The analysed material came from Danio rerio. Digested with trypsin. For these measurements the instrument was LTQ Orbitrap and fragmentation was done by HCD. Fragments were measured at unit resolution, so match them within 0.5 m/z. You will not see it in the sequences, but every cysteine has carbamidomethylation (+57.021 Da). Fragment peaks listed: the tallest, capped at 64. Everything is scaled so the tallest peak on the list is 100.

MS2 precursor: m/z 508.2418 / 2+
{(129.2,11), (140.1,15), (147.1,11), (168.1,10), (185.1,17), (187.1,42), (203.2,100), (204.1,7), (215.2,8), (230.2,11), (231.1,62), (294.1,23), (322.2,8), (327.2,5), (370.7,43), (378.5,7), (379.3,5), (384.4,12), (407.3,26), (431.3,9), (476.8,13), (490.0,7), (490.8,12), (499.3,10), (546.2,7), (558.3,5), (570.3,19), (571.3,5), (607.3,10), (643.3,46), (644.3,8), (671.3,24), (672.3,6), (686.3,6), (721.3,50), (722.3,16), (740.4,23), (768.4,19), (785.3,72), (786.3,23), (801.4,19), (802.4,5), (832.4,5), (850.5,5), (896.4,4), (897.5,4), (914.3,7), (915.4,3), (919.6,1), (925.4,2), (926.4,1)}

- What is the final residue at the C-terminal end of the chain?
  That is lysine (K).

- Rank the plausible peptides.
  TENTYLM[Oxidation]K - 0.99

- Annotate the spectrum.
  a2 203.2 | y6 785.3 | b2 231.1 | y3 407.3 | y5 671.3 | y2 294.1 | y6 M+1 786.3 | y6-NH3 768.4 | y4 570.3 | b6 722.3 | y6-H2O²⁺ 384.4 | y1 147.1 | prec-H2O²⁺ 499.3 | y7 914.3 | y5 M+1 672.3 | y4 M+1 571.3 | y7-NH3 897.5 | y7-H2O 896.4 | y7 M+1 915.4